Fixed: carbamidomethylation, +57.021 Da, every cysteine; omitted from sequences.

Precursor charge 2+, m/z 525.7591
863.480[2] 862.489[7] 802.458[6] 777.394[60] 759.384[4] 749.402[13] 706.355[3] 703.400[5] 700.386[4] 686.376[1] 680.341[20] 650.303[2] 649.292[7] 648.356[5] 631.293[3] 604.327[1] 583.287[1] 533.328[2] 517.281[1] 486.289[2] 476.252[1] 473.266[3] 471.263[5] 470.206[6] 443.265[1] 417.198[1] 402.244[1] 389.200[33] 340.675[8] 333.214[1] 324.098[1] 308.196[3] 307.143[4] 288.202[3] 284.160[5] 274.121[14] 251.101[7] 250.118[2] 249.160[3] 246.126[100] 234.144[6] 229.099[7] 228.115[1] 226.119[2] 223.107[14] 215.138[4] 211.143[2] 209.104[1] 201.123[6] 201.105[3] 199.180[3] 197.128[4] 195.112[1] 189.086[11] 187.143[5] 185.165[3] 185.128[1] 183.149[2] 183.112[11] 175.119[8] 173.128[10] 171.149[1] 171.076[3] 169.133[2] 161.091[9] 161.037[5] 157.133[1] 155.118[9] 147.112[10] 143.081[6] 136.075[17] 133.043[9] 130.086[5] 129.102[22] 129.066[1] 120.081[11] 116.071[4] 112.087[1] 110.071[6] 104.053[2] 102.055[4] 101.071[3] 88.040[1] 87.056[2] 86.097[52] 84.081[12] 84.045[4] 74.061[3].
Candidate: CLPPIYCK (prob. 99%)
Precursor mass error: -0.2 ppm; Cleavages seen: 6 of 7; Source protein: ATP-citrate synthase (100119651, A0A7M7H182); Species: Nasonia vitripennis; Measured neutral mass: 1049.504 Da
Peaks accounted for: y(1) at 147.112, y(2) at 307.143, y(3) at 470.206, y(4) at 583.287, y(5) at 680.341, y(5)^2 at 340.675, y(6) at 777.394, y(6)^2 at 389.200, b(2) at 274.121, y(1)-18 at 129.102, y(1)-17 at 130.086, a(1) at 133.043, a(2) at 246.126, internal-LP-28 at 183.149, internal-PP at 195.112, internal-LP at 211.143, internal-LPP at 308.196, internal-YC at 324.098, internal-PPIYC at 631.293, Imm-K-17 at 84.081, Imm-L/I at 86.097, Imm-Y at 136.075
Another precursor seems to contribute: STLTDSLVSK [z=2] - b(2) at 189.086, y(2) at 234.144, y(3) at 333.214, y(5) at 533.328, y(6) at 648.356, y(7) at 749.402, y(8) at 862.489

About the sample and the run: The material is from Nasonia vitripennis. Cleaved with trypsin. The mass spectrometer was Q Exactive HF.